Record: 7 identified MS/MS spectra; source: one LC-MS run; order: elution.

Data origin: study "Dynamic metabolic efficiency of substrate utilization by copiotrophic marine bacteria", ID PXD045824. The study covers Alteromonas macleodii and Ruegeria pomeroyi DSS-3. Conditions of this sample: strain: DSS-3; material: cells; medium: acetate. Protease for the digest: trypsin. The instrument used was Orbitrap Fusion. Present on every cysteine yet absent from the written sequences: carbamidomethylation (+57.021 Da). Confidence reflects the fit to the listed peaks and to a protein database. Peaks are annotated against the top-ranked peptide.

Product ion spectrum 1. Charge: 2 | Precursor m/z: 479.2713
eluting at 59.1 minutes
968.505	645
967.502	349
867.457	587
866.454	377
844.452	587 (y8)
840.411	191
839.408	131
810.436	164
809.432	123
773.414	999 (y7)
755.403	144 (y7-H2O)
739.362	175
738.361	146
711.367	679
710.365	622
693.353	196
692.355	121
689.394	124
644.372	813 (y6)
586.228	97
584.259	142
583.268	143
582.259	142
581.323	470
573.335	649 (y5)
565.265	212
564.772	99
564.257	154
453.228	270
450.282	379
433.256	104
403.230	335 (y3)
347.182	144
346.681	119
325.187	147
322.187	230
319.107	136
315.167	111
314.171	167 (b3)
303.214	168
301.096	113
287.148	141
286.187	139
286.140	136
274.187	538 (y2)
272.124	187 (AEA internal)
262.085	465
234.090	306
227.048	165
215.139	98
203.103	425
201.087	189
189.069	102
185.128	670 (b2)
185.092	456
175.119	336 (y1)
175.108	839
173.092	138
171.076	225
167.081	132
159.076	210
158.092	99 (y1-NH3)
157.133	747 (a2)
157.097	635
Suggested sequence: LAEAGIEVR
Assignment confidence: 0.99
Calculated mass: 956.5291 Da; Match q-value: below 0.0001

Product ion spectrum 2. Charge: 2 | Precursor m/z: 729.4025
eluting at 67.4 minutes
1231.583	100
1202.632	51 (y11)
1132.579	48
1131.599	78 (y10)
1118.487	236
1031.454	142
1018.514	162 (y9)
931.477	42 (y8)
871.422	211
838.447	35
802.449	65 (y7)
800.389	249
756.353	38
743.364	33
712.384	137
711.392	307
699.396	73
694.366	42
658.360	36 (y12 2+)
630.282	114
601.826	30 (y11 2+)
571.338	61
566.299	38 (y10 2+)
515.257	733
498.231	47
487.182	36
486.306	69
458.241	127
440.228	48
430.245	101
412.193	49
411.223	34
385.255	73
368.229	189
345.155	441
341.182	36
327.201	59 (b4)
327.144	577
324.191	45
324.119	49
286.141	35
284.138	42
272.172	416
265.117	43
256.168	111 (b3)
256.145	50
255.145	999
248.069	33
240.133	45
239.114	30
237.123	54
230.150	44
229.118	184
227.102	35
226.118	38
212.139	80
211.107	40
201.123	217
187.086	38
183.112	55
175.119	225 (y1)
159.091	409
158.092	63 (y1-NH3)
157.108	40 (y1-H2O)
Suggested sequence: AALALSEGEKEALR
Assignment confidence: 0.90
Calculated mass: 1456.7886 Da; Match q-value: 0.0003
Probably mixed in: EVLSCAGIDPNER [z=2] - b2 229.118, y4 515.257, y5 630.282, y6 743.364, y7 800.389, y8 871.422, y9 1031.454, y10 1118.487

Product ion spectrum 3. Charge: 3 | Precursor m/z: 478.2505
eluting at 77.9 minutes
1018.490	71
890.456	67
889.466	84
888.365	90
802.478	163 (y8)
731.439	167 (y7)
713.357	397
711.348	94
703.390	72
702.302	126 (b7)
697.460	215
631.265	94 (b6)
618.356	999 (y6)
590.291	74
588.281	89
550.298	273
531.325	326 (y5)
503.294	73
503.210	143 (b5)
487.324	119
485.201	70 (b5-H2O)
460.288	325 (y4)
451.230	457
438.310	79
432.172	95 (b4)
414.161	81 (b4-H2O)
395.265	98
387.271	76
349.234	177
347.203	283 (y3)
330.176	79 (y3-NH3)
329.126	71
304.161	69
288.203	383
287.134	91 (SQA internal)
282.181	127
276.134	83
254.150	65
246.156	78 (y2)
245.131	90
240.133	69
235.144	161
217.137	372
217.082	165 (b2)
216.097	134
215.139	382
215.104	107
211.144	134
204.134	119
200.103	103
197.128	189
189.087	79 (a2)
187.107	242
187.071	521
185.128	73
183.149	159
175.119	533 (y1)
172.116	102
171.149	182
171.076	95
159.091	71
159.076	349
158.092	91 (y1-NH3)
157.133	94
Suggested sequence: TDSQAQALSALTAR
Assignment confidence: 0.99
Calculated mass: 1431.7318 Da; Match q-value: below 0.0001

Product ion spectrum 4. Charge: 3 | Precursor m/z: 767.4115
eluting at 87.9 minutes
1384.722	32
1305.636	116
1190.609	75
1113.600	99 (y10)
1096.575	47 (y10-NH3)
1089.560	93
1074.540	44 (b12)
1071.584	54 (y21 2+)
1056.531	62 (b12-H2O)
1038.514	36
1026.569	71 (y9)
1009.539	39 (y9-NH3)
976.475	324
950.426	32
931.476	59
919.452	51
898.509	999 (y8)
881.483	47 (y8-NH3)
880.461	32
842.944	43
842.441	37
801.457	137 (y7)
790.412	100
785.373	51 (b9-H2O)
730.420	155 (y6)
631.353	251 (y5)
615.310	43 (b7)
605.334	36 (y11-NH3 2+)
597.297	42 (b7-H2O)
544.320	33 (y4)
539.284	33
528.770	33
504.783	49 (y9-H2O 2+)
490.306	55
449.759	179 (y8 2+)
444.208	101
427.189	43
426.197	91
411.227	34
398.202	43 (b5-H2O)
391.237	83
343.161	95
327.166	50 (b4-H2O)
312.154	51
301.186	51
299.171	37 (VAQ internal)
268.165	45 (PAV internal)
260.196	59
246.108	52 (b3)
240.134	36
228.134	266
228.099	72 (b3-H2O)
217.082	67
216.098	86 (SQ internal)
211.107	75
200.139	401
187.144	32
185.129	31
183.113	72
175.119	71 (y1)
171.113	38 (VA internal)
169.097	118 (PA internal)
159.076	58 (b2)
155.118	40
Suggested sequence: TGSVAQASTLTGLSQPAVSQQLR
Assignment confidence: 0.99
Calculated mass: 2299.2132 Da; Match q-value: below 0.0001
Probably mixed in: NLDTLGEGQDVMLK [z=2] - b2 228.134, y2 260.196, b3 343.161, y3 391.237, b4 444.208, y4 490.306, y7 790.412, y8 919.452, y9 976.475, y10 1089.560, y11 1190.609, y12 1305.636

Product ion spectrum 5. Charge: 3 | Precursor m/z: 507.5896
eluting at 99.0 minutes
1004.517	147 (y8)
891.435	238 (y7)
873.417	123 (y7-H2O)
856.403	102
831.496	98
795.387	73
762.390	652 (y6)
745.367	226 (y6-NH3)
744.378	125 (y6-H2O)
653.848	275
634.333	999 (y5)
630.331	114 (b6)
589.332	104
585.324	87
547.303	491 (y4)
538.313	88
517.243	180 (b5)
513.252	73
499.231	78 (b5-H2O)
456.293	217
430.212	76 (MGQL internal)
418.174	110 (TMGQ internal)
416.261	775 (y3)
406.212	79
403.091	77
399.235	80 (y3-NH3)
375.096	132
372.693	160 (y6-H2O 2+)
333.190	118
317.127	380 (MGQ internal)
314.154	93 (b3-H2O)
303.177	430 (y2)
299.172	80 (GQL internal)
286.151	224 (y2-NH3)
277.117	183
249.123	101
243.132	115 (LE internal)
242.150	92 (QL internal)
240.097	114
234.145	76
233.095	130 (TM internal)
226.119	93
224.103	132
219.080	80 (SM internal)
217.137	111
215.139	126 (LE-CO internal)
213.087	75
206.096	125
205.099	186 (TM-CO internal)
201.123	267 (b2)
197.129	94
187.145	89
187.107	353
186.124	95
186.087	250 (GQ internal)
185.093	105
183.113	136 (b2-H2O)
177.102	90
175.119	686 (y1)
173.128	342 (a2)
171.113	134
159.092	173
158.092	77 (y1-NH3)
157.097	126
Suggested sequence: VTMGQLEQSMIQR
Assignment confidence: 0.99
Calculated mass: 1519.7487 Da; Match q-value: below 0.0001

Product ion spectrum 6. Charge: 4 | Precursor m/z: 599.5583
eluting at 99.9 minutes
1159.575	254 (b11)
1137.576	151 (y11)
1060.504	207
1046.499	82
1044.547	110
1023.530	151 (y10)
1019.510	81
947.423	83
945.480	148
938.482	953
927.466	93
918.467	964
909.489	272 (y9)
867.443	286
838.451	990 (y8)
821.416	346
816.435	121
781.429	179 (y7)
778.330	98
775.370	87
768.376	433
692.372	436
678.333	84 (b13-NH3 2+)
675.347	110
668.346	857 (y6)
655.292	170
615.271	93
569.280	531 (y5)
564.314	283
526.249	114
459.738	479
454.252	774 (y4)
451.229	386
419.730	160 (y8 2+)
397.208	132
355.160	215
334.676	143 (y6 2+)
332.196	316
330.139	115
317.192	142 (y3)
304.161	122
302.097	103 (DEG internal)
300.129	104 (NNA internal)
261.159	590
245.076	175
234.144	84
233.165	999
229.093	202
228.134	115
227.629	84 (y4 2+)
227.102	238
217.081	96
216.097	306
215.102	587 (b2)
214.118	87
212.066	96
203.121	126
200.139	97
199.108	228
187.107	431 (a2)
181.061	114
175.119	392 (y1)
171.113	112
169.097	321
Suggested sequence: VDEGFGRLDGLVNNAGIVDHAAR
Assignment confidence: 0.99
Calculated mass: 2394.2040 Da; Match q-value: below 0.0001

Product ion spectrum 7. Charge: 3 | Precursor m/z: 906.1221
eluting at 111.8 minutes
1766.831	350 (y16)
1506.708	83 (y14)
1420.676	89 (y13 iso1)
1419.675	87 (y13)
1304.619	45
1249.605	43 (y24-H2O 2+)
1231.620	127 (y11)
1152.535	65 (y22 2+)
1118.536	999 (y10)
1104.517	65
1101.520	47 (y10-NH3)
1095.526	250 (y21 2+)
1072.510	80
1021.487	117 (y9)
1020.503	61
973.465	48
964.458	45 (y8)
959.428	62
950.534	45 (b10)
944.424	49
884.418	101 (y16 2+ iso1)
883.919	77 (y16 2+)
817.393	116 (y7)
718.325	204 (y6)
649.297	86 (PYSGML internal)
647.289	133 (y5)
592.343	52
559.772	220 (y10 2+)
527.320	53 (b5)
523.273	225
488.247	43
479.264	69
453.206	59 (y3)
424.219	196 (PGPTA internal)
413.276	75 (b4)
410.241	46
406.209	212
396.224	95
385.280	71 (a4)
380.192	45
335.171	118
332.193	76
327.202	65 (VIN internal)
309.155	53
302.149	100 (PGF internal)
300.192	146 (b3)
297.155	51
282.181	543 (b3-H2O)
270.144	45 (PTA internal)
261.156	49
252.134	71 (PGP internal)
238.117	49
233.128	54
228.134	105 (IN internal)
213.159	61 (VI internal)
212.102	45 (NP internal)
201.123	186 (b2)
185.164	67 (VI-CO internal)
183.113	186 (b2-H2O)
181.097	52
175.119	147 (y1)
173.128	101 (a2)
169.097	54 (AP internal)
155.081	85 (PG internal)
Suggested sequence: VTVINPGPTAPYSGMLPGFVAGHYDR
Assignment confidence: 0.99
Calculated mass: 2715.3479 Da; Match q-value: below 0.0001
Probably mixed in: YDIPREQAMLSYTQNAQDLFANK [z=3] - y2 261.156, y3 332.193, y4 479.264, y5 592.343, b9 1104.517